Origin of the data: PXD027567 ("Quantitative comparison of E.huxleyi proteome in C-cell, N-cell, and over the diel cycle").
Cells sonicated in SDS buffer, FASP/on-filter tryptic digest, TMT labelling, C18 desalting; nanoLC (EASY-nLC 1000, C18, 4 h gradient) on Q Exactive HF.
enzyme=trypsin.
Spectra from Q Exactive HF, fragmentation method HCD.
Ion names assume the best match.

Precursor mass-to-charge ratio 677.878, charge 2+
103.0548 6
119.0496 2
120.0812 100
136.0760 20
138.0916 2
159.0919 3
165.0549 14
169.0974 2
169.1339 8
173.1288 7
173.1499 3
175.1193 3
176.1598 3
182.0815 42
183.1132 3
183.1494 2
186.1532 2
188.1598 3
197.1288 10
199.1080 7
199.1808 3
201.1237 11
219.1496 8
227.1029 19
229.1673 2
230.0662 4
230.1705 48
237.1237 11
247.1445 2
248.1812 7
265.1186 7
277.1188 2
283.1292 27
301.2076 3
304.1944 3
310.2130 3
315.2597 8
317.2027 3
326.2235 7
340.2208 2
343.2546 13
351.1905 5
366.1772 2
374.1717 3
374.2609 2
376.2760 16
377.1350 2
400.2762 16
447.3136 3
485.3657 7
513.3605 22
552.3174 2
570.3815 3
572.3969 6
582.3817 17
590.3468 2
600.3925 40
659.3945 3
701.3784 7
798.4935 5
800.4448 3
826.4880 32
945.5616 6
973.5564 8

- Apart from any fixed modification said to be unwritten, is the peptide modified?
  Yes: a TMT 6/10/11-plex tag on the N-terminus.

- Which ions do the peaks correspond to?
  y1 = 182.0815, y2 = 283.1292, b1 = 343.2546, b2 = 400.2762, b3 = 513.3605, b4 = 600.3925, b6 = 826.4880, b7 = 973.5564, y2-18 = 265.1186, b4-18 = 582.3817, a1 = 315.2597, a3 = 485.3657, a4 = 572.3969, a6 = 798.4935, a7 = 945.5616, LS-28 internal = 173.1288, LS-18 internal = 183.1132, PE-28 internal = 199.1080, LS internal = 201.1237, FV-28 internal = 219.1496, PE internal = 227.1029, FV internal = 247.1445, EF internal = 277.1188, PEF internal = 374.1717, immonium F = 120.0812, immonium Y = 136.0760, cleaved tag = 230.1705

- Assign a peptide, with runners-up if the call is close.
  (tmt)-IGLSPEFVTY (almost certain)

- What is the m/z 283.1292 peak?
  m/z 283.1292: y2, the last 2 residues (TY), charge 1+.

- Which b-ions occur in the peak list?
  b1, b2, b3, b4, b6 and b7.

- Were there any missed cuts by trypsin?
  No missed cleavages.

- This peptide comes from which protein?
  Alpha 1,4-glycosyltransferase domain-containing protein (EHUX00137_LOCUS19334, A0A7S3SED9), residues 785 to 794 (not unique: other genes encoding it, 4).